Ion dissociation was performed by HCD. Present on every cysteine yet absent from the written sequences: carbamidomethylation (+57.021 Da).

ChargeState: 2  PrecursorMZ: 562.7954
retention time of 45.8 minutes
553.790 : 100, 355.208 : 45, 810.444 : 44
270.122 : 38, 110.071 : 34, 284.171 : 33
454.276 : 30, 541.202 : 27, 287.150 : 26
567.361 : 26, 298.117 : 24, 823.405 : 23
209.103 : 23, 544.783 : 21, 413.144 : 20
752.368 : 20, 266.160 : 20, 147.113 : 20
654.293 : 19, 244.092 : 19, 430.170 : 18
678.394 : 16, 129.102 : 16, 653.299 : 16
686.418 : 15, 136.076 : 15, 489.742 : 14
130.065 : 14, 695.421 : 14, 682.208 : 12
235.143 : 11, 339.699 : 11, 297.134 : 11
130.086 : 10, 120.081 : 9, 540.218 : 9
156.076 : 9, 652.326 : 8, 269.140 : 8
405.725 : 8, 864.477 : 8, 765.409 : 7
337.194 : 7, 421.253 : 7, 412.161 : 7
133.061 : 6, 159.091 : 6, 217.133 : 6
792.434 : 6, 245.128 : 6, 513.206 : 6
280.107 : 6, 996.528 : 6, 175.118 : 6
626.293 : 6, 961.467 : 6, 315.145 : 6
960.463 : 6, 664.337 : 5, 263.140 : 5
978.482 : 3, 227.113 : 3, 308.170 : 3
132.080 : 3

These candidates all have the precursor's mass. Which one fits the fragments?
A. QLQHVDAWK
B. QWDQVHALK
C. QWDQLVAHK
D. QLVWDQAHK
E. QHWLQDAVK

Option C.

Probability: 0.99
Ions assigned: 110.071 (H immonium) | 129.102 (y1-H2O) | 130.086 (y1-NH3) | 147.113 (y1) | 159.091 (W immonium) | 209.103 (internal AH) | 244.092 (internal DQ) | 266.160 (y2-H2O) | 284.171 (y2) | 287.150 (a2) | 297.134 (b2-H2O) | 298.117 (b2-NH3) | 308.170 (internal VAH) | 315.145 (b2) | 339.699 (y6-NH3^2) | 355.208 (y3) | 405.725 (y7^2) | 412.161 (b3-H2O) | 413.144 (b3-NH3) | 421.253 (internal LVAH) | 430.170 (b3) | 454.276 (y4) | 489.742 (b8^2) | 540.218 (b4-H2O) | 541.202 (b4-NH3) | 553.790 (prec-H2O^2) | 567.361 (y5) | 653.299 (b5-H2O) | 654.293 (b5-NH3) | 678.394 (y6-NH3) | 695.421 (y6) | 752.368 (b6-H2O) | 792.434 (y7-H2O) | 810.444 (y7) | 823.405 (b7-H2O) | 960.463 (b8-H2O) | 961.467 (b8-H2O isotope) | 978.482 (b8) | 996.528 (y8)